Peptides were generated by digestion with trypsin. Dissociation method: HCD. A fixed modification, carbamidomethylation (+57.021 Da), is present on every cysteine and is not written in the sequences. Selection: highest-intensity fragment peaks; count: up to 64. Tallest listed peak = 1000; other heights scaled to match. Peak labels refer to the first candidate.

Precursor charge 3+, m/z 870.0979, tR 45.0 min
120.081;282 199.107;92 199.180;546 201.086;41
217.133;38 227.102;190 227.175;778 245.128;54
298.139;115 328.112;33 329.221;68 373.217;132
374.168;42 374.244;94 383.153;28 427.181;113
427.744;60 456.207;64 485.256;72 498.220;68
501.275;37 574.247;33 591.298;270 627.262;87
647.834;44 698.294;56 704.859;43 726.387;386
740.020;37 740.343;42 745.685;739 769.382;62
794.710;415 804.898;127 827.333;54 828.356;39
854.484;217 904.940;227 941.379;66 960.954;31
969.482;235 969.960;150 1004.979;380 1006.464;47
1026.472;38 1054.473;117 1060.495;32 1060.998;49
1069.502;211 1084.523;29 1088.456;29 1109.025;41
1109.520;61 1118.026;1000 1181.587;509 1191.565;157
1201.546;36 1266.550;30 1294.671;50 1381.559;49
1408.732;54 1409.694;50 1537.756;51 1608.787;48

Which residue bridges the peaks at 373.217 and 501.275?
The peaks are 128.058 apart, matching glutamine (Q) with residue mass 128.059.

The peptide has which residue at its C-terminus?
R (arginine).

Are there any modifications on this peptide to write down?
No reportable modification.

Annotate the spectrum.
373.217: y3 +PTR | 501.275: y4 +Q | 726.387: y6 +PQ | 854.484: y7 +K | 427.744: y7^2+ | 485.256: y8^2+ +D | 1084.523: y9 +D | 1181.587: y10 +P | 591.298: y10^2+ | 1294.671: y11 +L | 647.834: y11^2+ | 704.859: y12^2+ +N | 1537.756: y13 +E | 769.382: y13^2+ | 1608.787: y14 +A | 804.898: y14^2+ | 904.940: y16^2+ +AE | 1004.979: y18^2+ +AE | 1069.502: y19^2+ +E | 1118.026: y20^2+ +P | 745.685: y20^3+ | 1191.565: y21^2+ +F | 794.710: y21^3+ | 227.175: b2 +LL | 374.244: b3 +F | 960.954: y17-NH3^2+ | 1060.495: y19-H2O^2+ | 1060.998: y19-NH3^2+ | 1109.025: y20-H2O^2+ | 1409.694: b13-H2O | 1109.520: b20-H2O^2+ | 199.180: a2 | 199.107: internal PT | 201.086: internal EA | 217.133: internal FP-CO | 227.102: internal PE | 245.128: internal FP | 298.139: internal PEA | 328.112: internal PDD | 374.168: internal FPE | 427.181: internal PEAE | 456.207: internal PDDK | 498.220: internal PEAEA | 627.262: internal PEAEAE | 120.081: imm F

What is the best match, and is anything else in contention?
LLFPEAEAEAENLPDDKPQQPTR
Reliability: almost certain